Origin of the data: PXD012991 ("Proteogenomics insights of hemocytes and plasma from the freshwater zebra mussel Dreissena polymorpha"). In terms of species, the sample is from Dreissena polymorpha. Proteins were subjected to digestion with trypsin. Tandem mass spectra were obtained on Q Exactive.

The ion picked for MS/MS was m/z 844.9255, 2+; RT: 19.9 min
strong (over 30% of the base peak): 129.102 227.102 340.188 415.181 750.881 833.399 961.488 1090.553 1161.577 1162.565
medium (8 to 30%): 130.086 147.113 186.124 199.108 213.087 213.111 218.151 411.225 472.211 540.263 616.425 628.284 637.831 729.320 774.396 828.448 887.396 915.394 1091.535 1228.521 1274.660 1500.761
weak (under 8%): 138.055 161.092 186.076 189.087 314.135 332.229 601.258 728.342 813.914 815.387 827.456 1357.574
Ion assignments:
m/z 129.10: y1-H2O
m/z 130.09: y1-NH3
m/z 147.11: y1
m/z 161.09: a2
m/z 189.09: b2
m/z 199.11: internal-PT
m/z 218.15: y2
m/z 227.10: internal-PE
m/z 314.14: internal-SPE
m/z 340.19: internal-PEI
m/z 411.23: internal-PEIA
m/z 415.18: b4
m/z 540.26: internal-PEIAE
m/z 637.83: y12^2
m/z 728.34: b7
m/z 750.88: y14^2
m/z 815.39: y8-H2O
m/z 833.40: y8
m/z 961.49: y9
m/z 1090.55: y10
m/z 1161.58: y11
m/z 1274.66: y12
m/z 1500.76: y14
Ranking:
1. TSPEIAEKPTNSSEAK - high, 90%
Mods: none; Calculated monoisotopic mass: 1687.8265 Da; Intensity explained: 74%; Backbone bonds with an ion: 8 of 15; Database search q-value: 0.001; Protein: Uncharacterized protein (DPMN_123942, A0A9D4JS11); Taxon: Dreissena polymorpha; Precursor neutral mass: 1687.836 Da; Order not shown by the fragments: T1-S2, P3-E4, P9-E14